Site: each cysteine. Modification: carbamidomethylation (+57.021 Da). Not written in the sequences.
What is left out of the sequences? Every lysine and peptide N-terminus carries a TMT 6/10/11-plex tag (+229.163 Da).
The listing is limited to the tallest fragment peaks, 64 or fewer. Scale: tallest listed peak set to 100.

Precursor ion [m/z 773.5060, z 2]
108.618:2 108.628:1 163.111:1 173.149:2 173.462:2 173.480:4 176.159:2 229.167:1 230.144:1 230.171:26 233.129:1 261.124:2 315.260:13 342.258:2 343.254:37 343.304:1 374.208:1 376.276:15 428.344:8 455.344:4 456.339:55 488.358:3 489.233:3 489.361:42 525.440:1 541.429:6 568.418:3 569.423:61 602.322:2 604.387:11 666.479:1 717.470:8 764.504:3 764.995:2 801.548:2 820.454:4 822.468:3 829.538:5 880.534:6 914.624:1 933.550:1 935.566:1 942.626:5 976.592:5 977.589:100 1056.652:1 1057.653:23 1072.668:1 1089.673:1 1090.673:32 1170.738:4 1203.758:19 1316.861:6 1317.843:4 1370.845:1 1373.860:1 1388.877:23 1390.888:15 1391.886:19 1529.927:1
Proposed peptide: LILPYLDLK (99%)
Modified residues: only the fixed ones
Chemical formula: C70[13C]8H130N12[15N]2O17
Monoisotopic mass: 1544.9947 Da
Mass error: +1.7 ppm
Share of listed intensity explained: 81%
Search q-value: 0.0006
From protein: Isocitrate dehydrogenase [NADP] (CHLRE_04g214500v5, A0A2K3DTT8)
Residues: 61-69
Neutral mass: 1544.997 Da
Peak labels:
- y1, 376.276
- y2, 489.361
- y3, 604.387
- y4, 717.470
- y5, 880.534
- y6, 977.589
- y7, 1090.673
- y8, 1203.758
- b1, 343.254
- b2, 456.339
- b3, 569.423
- b4, 666.479
- b5, 829.538
- b6, 942.626
- b7, 1057.653
- b8, 1170.738
- y7-H2O, 1072.668
- a1, 315.260
- a2, 428.344
- a3, 541.429
- a5, 801.548
- a6, 914.624
- prec-H2O++, 764.504
- prec-NH3++, 764.995
- internal-PY-CO, 233.129
- internal-PY, 261.124
- internal-LPY, 374.208
- internal-PYLD, 489.233
- internal-PYLDL, 602.322
- whole tag, 230.171

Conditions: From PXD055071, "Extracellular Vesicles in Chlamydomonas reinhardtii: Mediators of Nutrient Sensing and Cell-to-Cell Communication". Sample from Chlamydomonas reinhardtii. Recorded for this sample: material: extracellular vesicles from culture medium. Protease: trypsin. Instrument = Orbitrap Fusion; fragmentation = HCD.